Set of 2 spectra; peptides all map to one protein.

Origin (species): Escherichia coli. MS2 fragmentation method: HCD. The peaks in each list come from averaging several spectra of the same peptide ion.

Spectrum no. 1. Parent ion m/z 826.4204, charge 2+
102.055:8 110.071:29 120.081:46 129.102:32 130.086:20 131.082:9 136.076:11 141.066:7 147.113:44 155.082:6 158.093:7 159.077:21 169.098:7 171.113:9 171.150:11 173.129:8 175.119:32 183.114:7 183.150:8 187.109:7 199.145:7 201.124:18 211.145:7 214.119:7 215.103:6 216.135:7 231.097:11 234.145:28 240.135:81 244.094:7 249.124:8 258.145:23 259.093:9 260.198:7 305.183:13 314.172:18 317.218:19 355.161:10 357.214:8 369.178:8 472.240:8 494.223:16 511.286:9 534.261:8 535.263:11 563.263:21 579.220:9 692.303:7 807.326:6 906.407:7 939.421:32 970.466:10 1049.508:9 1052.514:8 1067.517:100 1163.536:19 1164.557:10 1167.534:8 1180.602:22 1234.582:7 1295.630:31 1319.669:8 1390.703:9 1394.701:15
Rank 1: GTVVDIPALC[+57.0215]DALASK + a sodium ion in place of a proton (+21.982 Da) (site open)
Estimated confidence: 0.99
Annotation: y1-H2O+ 129.102, y1-NH3+ 130.086, a2+ 131.082, b2-H2O+ 141.066, y1+ 147.113, b2+ 159.077, internal PA 169.098, internal VV-CO 171.150, internal TV-CO 173.129, internal TV-H2O 183.114, internal IP-CO 183.150, internal VD-CO 187.109, internal VV 199.145, internal TV 201.124, internal IP 211.145, internal VD 215.103, y2-H2O+ 216.135, y2+ 234.145, b3-H2O+ 240.135, b3+ 258.145, y3+ 305.183, internal VVD 314.172, b4+ 357.214, b5+ 472.240, y10++ 534.261, internal PALC[+57.0215]D[+21.9819] 579.220, y9+ 970.466, y10-H2O+ 1049.508, y10+ 1067.517, b11+ 1163.536, b11+ 13C 1164.557, y11+ 1180.602, b12+ 1234.582, y12+ 1295.630, y13+ 1394.701

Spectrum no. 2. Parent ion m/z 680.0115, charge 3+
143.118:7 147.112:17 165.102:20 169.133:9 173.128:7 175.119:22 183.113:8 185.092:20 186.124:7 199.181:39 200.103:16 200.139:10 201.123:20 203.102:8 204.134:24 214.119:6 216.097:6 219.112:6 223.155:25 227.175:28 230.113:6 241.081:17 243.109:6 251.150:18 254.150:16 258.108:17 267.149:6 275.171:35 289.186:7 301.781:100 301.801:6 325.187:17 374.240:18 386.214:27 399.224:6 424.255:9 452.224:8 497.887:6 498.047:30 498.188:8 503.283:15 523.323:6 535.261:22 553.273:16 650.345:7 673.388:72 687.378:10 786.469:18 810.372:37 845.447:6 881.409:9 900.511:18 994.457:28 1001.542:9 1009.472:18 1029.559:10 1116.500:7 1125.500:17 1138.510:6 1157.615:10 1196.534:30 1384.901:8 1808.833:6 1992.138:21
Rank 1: HIGGSTQEAQENIGLEVAGK
Estimated confidence: 0.99
Annotation: y1+ 147.112, y2-H2O+ 186.124, y2+ 204.134, a2+ 223.155, b2+ 251.150, y3+ 275.171, y4+ 374.240, internal GLEV 399.224, b5+ 452.224, y5+ 503.283, b6-H2O+ 535.261, b6+ 553.273, y7+ 673.388, y8+ 786.469, b8+ 810.372, b9+ 881.409, y9+ 900.511, b10+ 1009.472, y10+ 1029.559, b11+ 1138.510, y11+ 1157.615

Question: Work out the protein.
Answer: D-3-phosphoglycerate dehydrogenase (serA, P0A9T0).

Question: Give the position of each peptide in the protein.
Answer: GTVVDIPALCDALASK (241-256), HIGGSTQEAQENIGLEVAGK (292-311).

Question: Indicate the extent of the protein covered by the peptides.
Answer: Sequence coverage is 9% (36 of 410 residues).